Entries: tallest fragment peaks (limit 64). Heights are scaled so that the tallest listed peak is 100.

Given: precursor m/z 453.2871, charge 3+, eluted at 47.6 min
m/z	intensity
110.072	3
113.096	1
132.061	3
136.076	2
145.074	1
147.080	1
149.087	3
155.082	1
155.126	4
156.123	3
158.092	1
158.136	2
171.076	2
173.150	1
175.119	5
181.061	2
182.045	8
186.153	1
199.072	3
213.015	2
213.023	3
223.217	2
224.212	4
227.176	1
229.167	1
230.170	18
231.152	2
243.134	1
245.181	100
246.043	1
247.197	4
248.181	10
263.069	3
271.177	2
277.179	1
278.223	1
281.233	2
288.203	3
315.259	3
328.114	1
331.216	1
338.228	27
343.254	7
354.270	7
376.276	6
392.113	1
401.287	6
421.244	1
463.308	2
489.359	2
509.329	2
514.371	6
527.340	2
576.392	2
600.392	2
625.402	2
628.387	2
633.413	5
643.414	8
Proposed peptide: [TMT6plex]-IPSTPGSLK[TMT6plex] (confident)
PTMs: a TMT 6/10/11-plex tag on the N-terminus and a TMT 6/10/11-plex tag on K9 | Cleavages seen: 7 of 8
Assigned peaks:
155.082  internal PG
230.170  whole tag
245.181  y2++
315.259  a1
343.254  b1
376.276  y1
489.359  y2
509.329  b3-H2O
527.340  b3
576.392  y3
600.392  a4
628.387  b4
633.413  y4

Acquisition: The sample was sourced from Synechococcus elongatus PCC 7942 = FACHB-805. Sample conditions: strain: PCC 7942; method: TMT labelling, nanoLC-MS/MS Q Exactive HF-X, HCD DDA; mixed conditions: uninduced, 2 h induced, 4 h induced degron system (3 replicates each). Enzymatic digestion was performed using trypsin.